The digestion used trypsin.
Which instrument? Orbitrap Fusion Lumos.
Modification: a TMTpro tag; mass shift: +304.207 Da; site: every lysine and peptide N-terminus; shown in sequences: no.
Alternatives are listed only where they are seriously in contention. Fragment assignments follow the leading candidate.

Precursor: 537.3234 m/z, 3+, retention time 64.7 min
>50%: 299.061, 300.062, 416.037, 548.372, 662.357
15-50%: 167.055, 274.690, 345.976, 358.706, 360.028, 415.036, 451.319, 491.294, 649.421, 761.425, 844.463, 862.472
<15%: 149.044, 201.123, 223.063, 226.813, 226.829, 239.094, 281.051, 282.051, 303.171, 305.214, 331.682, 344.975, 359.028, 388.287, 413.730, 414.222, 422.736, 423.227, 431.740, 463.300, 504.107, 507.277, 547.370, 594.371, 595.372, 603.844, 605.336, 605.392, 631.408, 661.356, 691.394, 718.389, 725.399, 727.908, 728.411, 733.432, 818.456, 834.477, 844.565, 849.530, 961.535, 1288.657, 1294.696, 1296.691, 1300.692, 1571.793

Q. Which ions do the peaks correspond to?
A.
- y1 +K, 451.319
- y2 +P, 548.372
- y2(2+), 274.690
- y3 +T, 649.421
- y5 +TV, 849.530
- b1 +W, 491.294
- b2 +N, 605.336
- b3 +G, 662.357
- b4 +V, 761.425
- b5 +T, 862.472
- b6 +V, 961.535
- y3-H2O, 631.408
- b5-H2O, 844.463
- a1, 463.300
- a4, 733.432
- a5, 834.477
- tag ion, 305.214

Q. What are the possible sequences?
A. WNGVTVTPK
Estimated confidence: 0.99

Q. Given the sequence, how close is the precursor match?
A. A theoretical m/z of 537.3234 puts the error at -0.1 ppm.